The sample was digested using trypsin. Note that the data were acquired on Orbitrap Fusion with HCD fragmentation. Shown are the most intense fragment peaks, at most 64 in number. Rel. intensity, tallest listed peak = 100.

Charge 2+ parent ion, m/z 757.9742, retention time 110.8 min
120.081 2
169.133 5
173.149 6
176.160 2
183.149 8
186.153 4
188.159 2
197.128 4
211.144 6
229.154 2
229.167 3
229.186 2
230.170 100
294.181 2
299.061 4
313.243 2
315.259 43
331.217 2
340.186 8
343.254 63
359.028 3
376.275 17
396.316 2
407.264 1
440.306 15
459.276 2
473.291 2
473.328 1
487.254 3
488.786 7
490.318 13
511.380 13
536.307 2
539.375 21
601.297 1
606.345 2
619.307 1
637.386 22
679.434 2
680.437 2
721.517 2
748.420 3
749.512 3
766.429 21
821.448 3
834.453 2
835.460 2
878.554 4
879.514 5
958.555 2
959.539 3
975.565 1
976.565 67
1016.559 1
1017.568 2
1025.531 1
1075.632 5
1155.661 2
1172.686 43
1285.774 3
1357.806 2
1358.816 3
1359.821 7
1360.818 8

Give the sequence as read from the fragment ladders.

The precursor at m/z 757.9742, charge 2+, has a neutral mass of 1513.934 Da.

y series, C-terminal residue first, counted from water plus a proton (19.018):
y1 376.275: +357.257 = K(+229.16)
y2 490.318: +114.043 = N
y3 637.386: +147.068 = F
y4 766.429: +129.043 = E
y5 879.514: +113.085 = L/I
y6 976.565: +97.051 = P
y7 1075.632: +99.067 = V
y8 1172.686: +97.054 = P
The last y ion falls 342.26 short of MH+, which corresponds to L/I with the terminal +229.16

We read the b series from the N-terminus, starting from a proton (1.007):
b1 343.254: +342.247 = L/I with the terminal +229.16
b2 440.306: +97.052 = P
b3 539.375: +99.069 = V
b5 749.512: +210.137 = a gap consistent with L/I + P
b6 878.554: +129.042 = E
Final b -> MH+ less water: 618.38 = an unassigned stretch

The spectrum is assigned to (tmt)-LPVPIEFNK(tmt), calculated mass 1513.927 Da. The masses do not tell L from I, so that choice is not read from the ladders.

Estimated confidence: 99%
Annotated peaks: 376.275 y1 +K(tmt); 490.318 y2 +N; 637.386 y3 +F; 766.429 y4 +E; 879.514 y5 +I; 976.565 y6 +P; 488.786 y6(2+); 1075.632 y7 +V; 1172.686 y8 +P; 343.254 b1 +(tmt)-L; 440.306 b2 +P; 539.375 b3 +V; 749.512 b5 +PI; 878.554 b6 +E; 473.291 y2-NH3; 748.420 y4-H2O; 958.555 y6-H2O; 959.539 y6-NH3; 1155.661 y8-NH3; 315.259 a1; 511.380 a3; 721.517 a5; 169.133 int(PV-CO); 183.149 int(PI-CO); 197.128 int(PV); 211.144 int(PI); 294.181 int(PVP); 340.186 int(PIE); 407.264 int(PVPI); 487.254 int(PIEF); 536.307 int(PVPIE); 601.297 int(PIEFN); 120.081 imm(F); 230.170 tag ion